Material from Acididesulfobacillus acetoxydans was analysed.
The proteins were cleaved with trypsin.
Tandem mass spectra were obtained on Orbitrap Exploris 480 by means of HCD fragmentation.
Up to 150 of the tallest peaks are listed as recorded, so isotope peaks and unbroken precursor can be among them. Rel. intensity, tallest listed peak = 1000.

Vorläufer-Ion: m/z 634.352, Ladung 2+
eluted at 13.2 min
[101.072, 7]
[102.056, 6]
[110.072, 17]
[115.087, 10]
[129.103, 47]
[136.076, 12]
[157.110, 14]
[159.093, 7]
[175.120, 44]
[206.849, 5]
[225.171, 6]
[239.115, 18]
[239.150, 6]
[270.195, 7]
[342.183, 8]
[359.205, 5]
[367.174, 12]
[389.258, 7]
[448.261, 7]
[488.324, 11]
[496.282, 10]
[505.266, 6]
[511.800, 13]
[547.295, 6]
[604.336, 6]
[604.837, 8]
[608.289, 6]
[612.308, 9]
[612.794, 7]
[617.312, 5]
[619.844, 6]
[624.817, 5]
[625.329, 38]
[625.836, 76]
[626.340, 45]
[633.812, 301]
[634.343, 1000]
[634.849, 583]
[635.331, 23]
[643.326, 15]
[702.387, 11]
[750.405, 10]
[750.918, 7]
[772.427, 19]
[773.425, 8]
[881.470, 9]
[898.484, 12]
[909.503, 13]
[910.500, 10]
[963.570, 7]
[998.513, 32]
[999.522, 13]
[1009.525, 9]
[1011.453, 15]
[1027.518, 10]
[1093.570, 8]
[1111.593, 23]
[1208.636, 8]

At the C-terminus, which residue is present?
Arginine [R].

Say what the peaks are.
175.120 = y1+ +R | 359.205 = y3+ +PS | 998.513 = y8+ | 1111.593 = y9+ +I | 270.195 = b2+ +RI | 496.282 = b4+ +PE | 772.427 = b6+ +LY | 909.503 = b7+ +H | 1093.570 = b9+ +PS | 547.295 = b9++ | 157.110 = y1-H2O+ | 342.183 = y3-NH3+ | 625.836 = precursor-NH3++ | 102.056 = Imm-E | 110.072 = Imm-H | 136.076 = Imm-Y | 626.340 = precursor-NH3++ isotope | 773.425 = b6+ isotope | 910.500 = b7+ isotope | 999.522 = y8+ isotope

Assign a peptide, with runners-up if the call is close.
RIPELYHPSR
Match confidence: almost certain

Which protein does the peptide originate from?
DNA polymerase I (polA, A0A8S0WPX1), residues 886 to 895.

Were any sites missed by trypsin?
Yes: after R1 (1 in all).